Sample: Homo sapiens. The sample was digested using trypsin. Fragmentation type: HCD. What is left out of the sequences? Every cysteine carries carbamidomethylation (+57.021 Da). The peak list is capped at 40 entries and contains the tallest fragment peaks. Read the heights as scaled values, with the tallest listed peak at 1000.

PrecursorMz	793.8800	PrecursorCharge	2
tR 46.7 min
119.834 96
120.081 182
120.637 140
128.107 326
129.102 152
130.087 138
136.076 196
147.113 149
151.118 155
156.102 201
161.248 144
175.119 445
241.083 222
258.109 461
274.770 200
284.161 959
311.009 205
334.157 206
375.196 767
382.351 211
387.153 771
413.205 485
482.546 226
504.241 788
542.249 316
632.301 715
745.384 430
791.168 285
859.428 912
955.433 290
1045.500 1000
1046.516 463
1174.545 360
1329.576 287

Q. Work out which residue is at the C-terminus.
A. It is arginine (R).

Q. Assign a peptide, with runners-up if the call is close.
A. {"[Acetyl]-LQEEWNLQEAER": "99%"}

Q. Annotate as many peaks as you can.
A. 1045.500 -> y8, 284.161 -> b2, 859.428 -> y7, 504.241 -> y4, 387.153 -> int. QEE, 375.196 -> y3, 632.301 -> y5, 413.205 -> b3, 258.109 -> int. QE, 175.119 -> y1, 745.384 -> y6, 1174.545 -> y9, 128.107 -> a1, 542.249 -> b4, 156.102 -> b1

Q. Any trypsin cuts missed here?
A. The peptide contains none.

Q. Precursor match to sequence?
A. Calculation gives m/z 793.8759, hence an error of +5.2 ppm.